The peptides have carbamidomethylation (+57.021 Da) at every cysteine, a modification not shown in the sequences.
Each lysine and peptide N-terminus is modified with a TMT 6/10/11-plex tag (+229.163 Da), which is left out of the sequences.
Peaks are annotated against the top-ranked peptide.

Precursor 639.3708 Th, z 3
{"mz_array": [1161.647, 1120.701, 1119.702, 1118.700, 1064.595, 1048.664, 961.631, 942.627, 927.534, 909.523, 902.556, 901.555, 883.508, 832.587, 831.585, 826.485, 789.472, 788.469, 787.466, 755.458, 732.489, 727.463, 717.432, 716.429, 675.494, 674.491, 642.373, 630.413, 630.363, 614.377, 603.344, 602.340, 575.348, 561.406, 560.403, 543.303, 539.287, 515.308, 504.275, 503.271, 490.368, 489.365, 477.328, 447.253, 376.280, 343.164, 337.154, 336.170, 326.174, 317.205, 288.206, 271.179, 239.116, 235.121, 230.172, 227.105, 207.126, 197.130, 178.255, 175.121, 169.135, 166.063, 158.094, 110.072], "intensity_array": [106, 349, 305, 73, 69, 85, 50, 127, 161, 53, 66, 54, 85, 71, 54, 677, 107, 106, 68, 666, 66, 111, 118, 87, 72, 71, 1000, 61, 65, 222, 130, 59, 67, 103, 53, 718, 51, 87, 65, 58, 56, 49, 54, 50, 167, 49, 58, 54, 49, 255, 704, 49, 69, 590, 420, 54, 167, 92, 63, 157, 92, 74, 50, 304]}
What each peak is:
mz,ion
110.072,imm(H)
158.094,y1-NH3+
169.135,int(PV-CO)
175.121,y1+
197.130,int(PV)
207.126,int(PH-CO)
227.105,int(PE)
230.172,cleaved tag
235.121,int(PH)
239.116,int(HT)
271.179,y2-NH3+
288.206,y2+
317.205,b1+
326.174,int(PEV)
336.170,int(PHT)
343.164,int(VQD)
515.308,a3+
539.287,int(PVVQD)
543.303,b3+
614.377,a4+
630.363,y5+
642.373,b4+
727.463,a5+
755.458,b5+
826.485,y7+
909.523,y8-H2O+
927.534,y8+
1064.595,y9+
1161.647,y10+
Putative IDs: {"SPEVIPHTPVVQDLR": "firm"}
Formula: C83[13C]4H143N22[15N]O25; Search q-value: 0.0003; Source protein: Probable D-serine dehydratase (dsdA, Q24WR0)

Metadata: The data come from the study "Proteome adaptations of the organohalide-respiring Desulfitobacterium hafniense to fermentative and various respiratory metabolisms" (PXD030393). Sample organism: Desulfitobacterium hafniense DCB-2. The sample: strain: DCB-2; material: cells; extract: OFF-Gel peptide fraction; fraction: 05. The proteins were cleaved with trypsin. Note that the data were acquired on Orbitrap Fusion Lumos with HCD fragmentation.